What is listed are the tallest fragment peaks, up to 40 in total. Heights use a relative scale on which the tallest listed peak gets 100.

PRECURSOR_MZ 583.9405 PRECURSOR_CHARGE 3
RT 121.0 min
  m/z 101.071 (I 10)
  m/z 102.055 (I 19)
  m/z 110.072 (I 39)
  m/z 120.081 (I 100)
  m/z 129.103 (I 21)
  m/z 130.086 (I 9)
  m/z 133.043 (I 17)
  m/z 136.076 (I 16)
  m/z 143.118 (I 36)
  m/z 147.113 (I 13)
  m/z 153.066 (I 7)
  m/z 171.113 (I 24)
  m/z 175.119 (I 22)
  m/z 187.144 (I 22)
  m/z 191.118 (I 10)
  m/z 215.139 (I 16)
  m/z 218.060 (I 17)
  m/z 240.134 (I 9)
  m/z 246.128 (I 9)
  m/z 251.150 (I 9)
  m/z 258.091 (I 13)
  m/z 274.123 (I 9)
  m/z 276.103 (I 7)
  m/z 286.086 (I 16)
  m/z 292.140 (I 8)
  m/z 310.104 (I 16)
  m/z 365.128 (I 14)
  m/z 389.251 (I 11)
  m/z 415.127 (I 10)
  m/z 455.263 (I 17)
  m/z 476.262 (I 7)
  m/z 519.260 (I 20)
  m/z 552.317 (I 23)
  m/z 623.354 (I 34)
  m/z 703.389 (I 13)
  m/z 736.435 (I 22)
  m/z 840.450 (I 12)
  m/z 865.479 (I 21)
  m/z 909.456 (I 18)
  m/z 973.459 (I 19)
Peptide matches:
1. VAFGC[+57.0215]LEPGHYPAGM[+15.9949]K, 0.90
Modified residues: carbamidomethylation on C5 and oxidation on M15 | Elemental formula: C78H116N20O22S2 | Calculated mass: 1748.8014 Da | Precursor mass error: -1.0 ppm | Share of listed intensity explained: 54% | Backbone bonds with an ion: 4 of 15 | Source protein: Copper-binding protein, plastocyanin/azurin family (L490_4405, A0ABR4RLE9) | Taxon: Bordetella bronchiseptica | Neutral mass: 1748.800 Da
Annotation:
  m/z 101.071 (I 10) [?]
  m/z 102.055 (I 19) [imm. E]
  m/z 110.072 (I 39) [imm. H]
  m/z 120.081 (I 100) [imm. F]
  m/z 129.103 (I 21) [y1-H2O]
  m/z 130.086 (I 9) [y1-NH3]
  m/z 133.043 (I 17) [imm. C(cam)]
  m/z 136.076 (I 16) [imm. Y]
  m/z 143.118 (I 36) [a2]
  m/z 147.113 (I 13) [y1]
  m/z 153.066 (I 7) [?]
  m/z 171.113 (I 24) [b2]
  m/z 175.119 (I 22) [?]
  m/z 187.144 (I 22) [?]
  m/z 191.118 (I 10) [?]
  m/z 215.139 (I 16) [?]
  m/z 218.060 (I 17) [?]
  m/z 240.134 (I 9) [?]
  m/z 246.128 (I 9) [?]
  m/z 251.150 (I 9) [?]
  m/z 258.091 (I 13) [?]
  m/z 274.123 (I 9) [?]
  m/z 276.103 (I 7) [internal AGM[+15.9949]]
  m/z 286.086 (I 16) [?]
  m/z 292.140 (I 8) [internal PGH]
  m/z 310.104 (I 16) [?]
  m/z 365.128 (I 14) [internal FGC[+57.0215]]
  m/z 389.251 (I 11) [?]
  m/z 415.127 (I 10) [?]
  m/z 455.263 (I 17) [y5-CH4SO]
  m/z 476.262 (I 7) [?]
  m/z 519.260 (I 20) [y5]
  m/z 552.317 (I 23) [?]
  m/z 623.354 (I 34) [?]
  m/z 703.389 (I 13) [?]
  m/z 736.435 (I 22) [?]
  m/z 840.450 (I 12) [?]
  m/z 865.479 (I 21) [?]
  m/z 909.456 (I 18) [y9-CH4SO]
  m/z 973.459 (I 19) [y9]

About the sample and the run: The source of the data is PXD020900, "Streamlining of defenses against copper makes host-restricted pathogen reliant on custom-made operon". Organism of origin: Bordetella bronchiseptica. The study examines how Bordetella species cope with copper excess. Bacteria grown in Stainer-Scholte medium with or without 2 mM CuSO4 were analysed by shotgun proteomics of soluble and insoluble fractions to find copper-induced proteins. Sample conditions: material: cells; medium: Stainer-Scholte medium. The proteins had been digested by trypsin. Instrument of acquisition: Q Exactive.